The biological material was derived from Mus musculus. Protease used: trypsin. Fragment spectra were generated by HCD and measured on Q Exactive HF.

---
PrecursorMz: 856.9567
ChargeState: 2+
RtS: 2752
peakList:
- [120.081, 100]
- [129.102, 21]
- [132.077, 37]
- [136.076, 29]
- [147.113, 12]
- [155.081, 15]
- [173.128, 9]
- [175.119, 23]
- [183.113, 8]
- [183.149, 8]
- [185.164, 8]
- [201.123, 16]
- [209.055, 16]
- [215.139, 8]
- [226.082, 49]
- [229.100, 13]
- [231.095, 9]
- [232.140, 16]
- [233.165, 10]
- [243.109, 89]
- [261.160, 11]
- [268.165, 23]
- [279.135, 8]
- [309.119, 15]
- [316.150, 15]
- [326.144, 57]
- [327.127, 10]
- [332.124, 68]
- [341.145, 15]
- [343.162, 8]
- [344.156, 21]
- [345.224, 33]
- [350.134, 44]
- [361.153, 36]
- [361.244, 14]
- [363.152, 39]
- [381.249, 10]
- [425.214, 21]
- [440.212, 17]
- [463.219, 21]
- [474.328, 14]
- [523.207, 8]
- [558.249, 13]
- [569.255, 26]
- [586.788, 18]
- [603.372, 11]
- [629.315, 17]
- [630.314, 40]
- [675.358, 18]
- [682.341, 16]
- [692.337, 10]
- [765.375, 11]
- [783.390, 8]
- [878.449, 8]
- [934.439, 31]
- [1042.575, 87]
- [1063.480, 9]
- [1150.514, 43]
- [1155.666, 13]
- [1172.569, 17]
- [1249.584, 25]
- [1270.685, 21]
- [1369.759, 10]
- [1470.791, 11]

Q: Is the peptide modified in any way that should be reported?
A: The answer is no.

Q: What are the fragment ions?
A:
ion	m/z
y1-H2O	129.102
y1	147.113
b2-NH3	226.082
b2	243.109
int(TVD)	316.150
b3-H2O	326.144
b3-NH3	327.127
int(PEN)	341.145
int(ENV)	343.162
b3	344.156
y3	361.244
b4-H2O	425.214
int(PENV)	440.212
y4	474.328
b5	558.249
int(PENVE)	569.255
y5	603.372
int(PENVEI)	682.341
y9	1042.575
y10	1155.666
y11	1270.685
y12	1369.759
y13	1470.791

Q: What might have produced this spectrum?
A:
* NQTVDIPENVEITLK, probability 99%

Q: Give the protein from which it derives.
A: Large ribosomal subunit protein uL6 (Rpl9, P51410), residues 7 to 21; number of other genes with the same peptide: 1.

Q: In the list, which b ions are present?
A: b2, b3 and b5.

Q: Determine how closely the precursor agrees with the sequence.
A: The expected m/z is 856.9569, making the error -0.2 ppm.

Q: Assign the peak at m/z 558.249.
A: Peak m/z 558.249 -> b5: the first 5 residues (NQTVD), charge 1+.